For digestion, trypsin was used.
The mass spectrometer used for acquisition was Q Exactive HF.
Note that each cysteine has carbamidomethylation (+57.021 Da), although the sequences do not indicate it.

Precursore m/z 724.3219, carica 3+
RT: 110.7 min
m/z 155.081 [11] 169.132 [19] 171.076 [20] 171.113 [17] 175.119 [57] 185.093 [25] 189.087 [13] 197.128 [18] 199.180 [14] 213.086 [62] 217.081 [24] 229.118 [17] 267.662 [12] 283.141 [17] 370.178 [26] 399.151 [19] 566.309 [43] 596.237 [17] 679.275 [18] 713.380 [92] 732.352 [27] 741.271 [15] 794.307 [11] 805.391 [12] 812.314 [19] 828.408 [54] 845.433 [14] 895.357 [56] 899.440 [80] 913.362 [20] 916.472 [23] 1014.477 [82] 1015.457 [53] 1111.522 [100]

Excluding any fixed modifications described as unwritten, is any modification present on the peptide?
No.

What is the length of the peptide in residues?
Length: 20 residues.

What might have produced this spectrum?
TDGSAGHDATFPDADFFLMR
Estimated confidence: 99%
Could also be: none

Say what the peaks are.
175.119 y1, 566.309 y4, 713.380 y5, 828.408 y6, 899.440 y7, 1014.477 y8, 1111.522 y9, 217.081 b2, 741.271 b8, 812.314 b9, 913.362 b10, 794.307 b9-H2O, 895.357 b10-H2O, 189.087 a2, 185.093 int. PD-CO, 213.086 int. PD, 399.151 int. PDAD

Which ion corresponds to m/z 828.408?
m/z: 828.408 | Ion: y6 | Description: the last 6 residues (DFFLMR), charge 1+